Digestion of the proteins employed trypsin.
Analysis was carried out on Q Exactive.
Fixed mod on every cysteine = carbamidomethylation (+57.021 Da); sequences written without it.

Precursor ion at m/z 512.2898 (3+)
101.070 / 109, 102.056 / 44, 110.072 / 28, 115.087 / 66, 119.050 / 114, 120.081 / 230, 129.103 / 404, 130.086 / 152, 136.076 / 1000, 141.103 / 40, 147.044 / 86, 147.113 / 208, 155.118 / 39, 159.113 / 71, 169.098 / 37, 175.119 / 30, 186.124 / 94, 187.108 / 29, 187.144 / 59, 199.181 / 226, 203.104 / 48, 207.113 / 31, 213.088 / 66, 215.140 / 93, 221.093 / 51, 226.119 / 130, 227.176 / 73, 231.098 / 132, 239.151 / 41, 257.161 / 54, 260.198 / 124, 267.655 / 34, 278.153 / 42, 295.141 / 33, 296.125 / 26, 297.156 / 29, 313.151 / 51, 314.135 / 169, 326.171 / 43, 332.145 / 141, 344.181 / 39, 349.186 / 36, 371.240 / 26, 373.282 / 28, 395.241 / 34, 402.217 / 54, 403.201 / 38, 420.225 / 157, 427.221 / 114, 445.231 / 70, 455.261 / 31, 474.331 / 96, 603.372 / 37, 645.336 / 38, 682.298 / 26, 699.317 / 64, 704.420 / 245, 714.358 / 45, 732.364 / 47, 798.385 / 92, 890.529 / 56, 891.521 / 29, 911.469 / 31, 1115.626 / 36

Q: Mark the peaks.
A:
y1: 147.113
y2: 260.198
y3: 373.282
y3++: 187.144
y4: 474.331
y5: 603.372
y6: 704.420
y8: 890.529
y10: 1115.626
b2: 221.093
b3: 349.186
b4: 420.225
b6: 645.336
b7: 732.364
y1-H2O: 129.103
y1-NH3: 130.086
b4-H2O: 402.217
b4-NH3: 403.201
b7-H2O: 714.358
int. AP-CO: 141.103
int. SV-CO: 159.113
int. AP: 169.098
int. GK: 186.124
int. SV: 187.108
int. LI-CO: 199.181
int. TE-CO: 203.104
int. TE-H2O: 213.088
int. TL: 215.140
int. PQ: 226.119
int. LI: 227.176
int. TE: 231.098
int. GKA: 257.161
int. PQS-H2O: 295.141
int. APQ: 297.156
int. PQS: 313.151
int. TET-H2O: 314.135
int. ETL-H2O: 326.171
int. TET: 332.145
int. ETL: 344.181
int. TETL: 445.231
imm(Q): 101.070
imm(E): 102.056
imm(Y): 136.076

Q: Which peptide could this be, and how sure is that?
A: YGKAPQSVTETLIK (confidence 99%)

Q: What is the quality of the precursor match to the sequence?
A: Theoretical m/z = 512.2874, thus error = +4.8 ppm.

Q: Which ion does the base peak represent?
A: That peak, m/z 136.076, is imm(Y): the immonium ion of tyrosine.

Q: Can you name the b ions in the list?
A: b2, b3, b4, b6 and b7.

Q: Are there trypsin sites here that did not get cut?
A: Number missed: 1, directly after K3.